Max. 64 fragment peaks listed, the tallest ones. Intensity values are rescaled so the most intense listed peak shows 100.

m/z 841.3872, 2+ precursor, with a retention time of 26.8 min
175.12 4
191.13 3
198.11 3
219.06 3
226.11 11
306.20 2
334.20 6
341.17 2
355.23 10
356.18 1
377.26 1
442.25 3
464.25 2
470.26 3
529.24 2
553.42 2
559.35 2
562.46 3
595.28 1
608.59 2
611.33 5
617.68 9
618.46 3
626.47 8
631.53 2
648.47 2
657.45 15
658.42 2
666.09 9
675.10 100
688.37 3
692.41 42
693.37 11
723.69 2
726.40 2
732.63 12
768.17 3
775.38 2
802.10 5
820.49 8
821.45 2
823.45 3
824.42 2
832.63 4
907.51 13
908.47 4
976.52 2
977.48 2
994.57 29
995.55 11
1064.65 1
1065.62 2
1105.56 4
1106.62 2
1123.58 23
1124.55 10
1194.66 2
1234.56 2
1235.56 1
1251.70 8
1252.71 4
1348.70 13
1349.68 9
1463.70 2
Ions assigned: {"175.12": "y1", "377.26": "y3", "464.25": "y4", "692.41": "y6", "820.49": "y7", "907.51": "y8", "994.57": "y9", "1123.58": "y10", "562.46": "y10²⁺", "1251.70": "y11", "626.47": "y11²⁺", "1348.70": "y12", "675.10": "y12²⁺", "1463.70": "y13", "732.63": "y13²⁺", "219.06": "b2", "334.20": "b3", "559.35": "b5", "688.37": "b6", "775.38": "b7", "976.52": "y9-H2O", "1105.56": "y10-H2O", "1234.56": "y11-NH3", "666.09": "y12-H2O²⁺", "191.13": "a2", "832.63": "p-H2O²⁺", "693.37": "y6 isotope", "821.45": "y7 isotope", "908.47": "y8 isotope", "995.55": "y9 isotope", "1124.55": "y10 isotope", "1235.56": "y11-NH3 isotope", "1252.71": "y11 isotope", "1349.68": "y12 isotope"}
Call: FADPQESSKPMSAMR [confident, 99%]
PTMs: none; Theoretical neutral mass: 1680.7600 Da; Precursor error: -0.1 ppm; Intensity explained: 77%; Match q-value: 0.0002; Measured neutral mass: 1680.760 Da; Residues the ladder does not order: F1-A2, P10-M11, A13-M14

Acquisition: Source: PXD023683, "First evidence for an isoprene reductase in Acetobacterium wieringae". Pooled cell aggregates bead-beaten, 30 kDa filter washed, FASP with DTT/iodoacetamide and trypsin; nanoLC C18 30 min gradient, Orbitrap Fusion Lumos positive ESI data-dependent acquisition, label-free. Experimental condition: organism: enrichment culture (Acetobacterium wieringae and Comamonas sp.); material: cells; medium: H2/bicarbonate minimal medium; treatment: isoprene; time: 10 days. The enzyme used for digestion was trypsin. These are HCD spectra acquired on Orbitrap Fusion Lumos. Fragments were measured at unit resolution, so match them within 0.5 m/z.